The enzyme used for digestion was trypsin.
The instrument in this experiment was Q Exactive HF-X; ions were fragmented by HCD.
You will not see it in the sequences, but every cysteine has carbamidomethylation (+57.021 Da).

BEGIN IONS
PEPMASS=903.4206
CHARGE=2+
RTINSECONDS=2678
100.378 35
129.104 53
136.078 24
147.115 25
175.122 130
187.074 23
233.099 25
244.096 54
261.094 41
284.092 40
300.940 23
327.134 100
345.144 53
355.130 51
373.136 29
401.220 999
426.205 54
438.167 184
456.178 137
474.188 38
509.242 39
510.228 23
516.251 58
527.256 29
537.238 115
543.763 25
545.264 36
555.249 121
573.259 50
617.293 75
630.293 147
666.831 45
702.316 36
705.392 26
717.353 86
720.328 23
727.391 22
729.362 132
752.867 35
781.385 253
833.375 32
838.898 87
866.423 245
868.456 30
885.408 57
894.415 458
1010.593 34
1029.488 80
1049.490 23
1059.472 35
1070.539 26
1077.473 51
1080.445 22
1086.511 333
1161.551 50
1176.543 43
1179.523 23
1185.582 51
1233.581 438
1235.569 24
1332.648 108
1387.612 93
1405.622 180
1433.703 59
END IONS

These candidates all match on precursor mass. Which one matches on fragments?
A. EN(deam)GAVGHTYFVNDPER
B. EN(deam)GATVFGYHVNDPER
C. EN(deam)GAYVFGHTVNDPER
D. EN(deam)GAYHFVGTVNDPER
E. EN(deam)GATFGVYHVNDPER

EN(deam)GATVFGYHVNDPER (B). Match counts for b and y ions: 14 for A, 23 for B, 14 for C, 14 for D and 20 for E.

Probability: 0.98
Peak annotations:
* 136.08 = Y immonium
* 175.12 = y1+
* 244.10 = internal-N(deam)GA
* 284.09 = b3-H2O+
* 327.13 = internal-NDP
* 345.14 = internal-N(deam)GAT
* 355.13 = b4-H2O+
* 401.22 = y3+
* 426.21 = internal-VNDP
* 456.18 = b5-H2O+
* 474.19 = b5+
* 516.25 = y4+
* 543.76 = y9++
* 545.26 = a6+
* 555.25 = b6-H2O+
* 573.26 = b6+
* 617.29 = y10++
* 630.29 = y5+
* 666.83 = y11++
* 702.32 = b7-H2O+
* 717.35 = y12++
* 720.33 = b7+
* 729.36 = y6+
* 752.87 = y13++
* 781.39 = y14++
* 838.90 = y15++
* 866.42 = y7+
* 894.42 = precursor-H2O++
* 1029.49 = y8+
* 1059.47 = b10-H2O+
* 1077.47 = b10+
* 1086.51 = y9+
* 1176.54 = b11+
* 1233.58 = y10+
* 1332.65 = y11+
* 1387.61 = b13-H2O+
* 1405.62 = b13+
* 1433.70 = y12+